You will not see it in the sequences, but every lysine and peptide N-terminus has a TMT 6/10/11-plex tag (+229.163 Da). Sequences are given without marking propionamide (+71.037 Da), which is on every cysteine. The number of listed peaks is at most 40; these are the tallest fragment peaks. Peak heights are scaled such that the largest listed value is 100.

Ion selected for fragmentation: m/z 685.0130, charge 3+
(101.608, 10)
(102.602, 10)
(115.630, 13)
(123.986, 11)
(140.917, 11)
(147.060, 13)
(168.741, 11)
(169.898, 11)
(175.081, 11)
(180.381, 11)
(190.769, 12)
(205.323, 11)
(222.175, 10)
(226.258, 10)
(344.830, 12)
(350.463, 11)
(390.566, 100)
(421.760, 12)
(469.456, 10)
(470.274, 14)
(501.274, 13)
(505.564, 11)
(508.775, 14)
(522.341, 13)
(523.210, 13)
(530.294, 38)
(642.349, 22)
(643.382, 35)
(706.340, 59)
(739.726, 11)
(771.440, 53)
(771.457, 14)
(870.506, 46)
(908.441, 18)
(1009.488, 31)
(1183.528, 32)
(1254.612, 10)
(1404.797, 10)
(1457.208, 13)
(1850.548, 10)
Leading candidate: YHIQVCTTTPCM[Oxidation]LR (prob. 0.99)
Mods: oxidation on M12
Molecular formula: C85[13C]4H146N23[15N]O25S3
Calculated monoisotopic mass: 2052.0158 Da
Precursor error: +0.7 ppm
Share of listed intensity explained: 40%
Bonds covered: 7 of 13
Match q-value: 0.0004
Source protein: NADH dehydrogenase [ubiquinone] flavoprotein 2, mitochondrial (Ndufv2, Q9D6J6)
Protein's organism: Mus musculus
Order taken from the database: Y1-H2, P10-R14
Ion assignments:
706.340,y5
908.441,y7
1009.488,y8
1183.528,y9
530.294,b2
643.382,b3
771.440,b4
870.506,b5

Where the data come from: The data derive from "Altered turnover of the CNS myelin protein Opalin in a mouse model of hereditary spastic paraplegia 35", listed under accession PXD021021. The sample material stems from Mus musculus. Sample details: material: brain myelin; mixed conditions: wild type and FA2H knockout at 6, 13 and 17 months. Enzymatic digestion was performed using trypsin. Acquisition was done on LTQ Orbitrap Velos. Fragment peaks have been charge-reduced to 1+ wherever their charge could be determined.